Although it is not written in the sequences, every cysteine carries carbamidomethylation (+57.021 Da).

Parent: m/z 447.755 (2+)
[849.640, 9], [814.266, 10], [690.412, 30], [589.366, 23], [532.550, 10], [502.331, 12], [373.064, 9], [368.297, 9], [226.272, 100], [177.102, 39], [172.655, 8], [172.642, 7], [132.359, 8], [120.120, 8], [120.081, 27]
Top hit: GFTSTILR
How sure: good, 90%
Modified residues: none; Molecular formula: C40H67N11O12; Monoisotopic mass: 893.4971 Da; Intensity explained: 42%; Bonds covered: 3 of 7; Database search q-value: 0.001; Residues whose order the peaks leave open: G1-F2, T5-R8
Identified fragments: Imm-F 120.081 | a(2) 177.102 | y(4) 502.331 | y(5) 589.366 | y(6) 690.412

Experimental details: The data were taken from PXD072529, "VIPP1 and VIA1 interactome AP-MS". Organisms in this study: Synechocystis sp. PCC 6803 and Chlamydomonas reinhardtii. The sample: extract: co-immunoprecipitation eluate, in-gel trypsin digest. The proteins were cleaved with trypsin. Spectra were acquired by HCD fragmentation.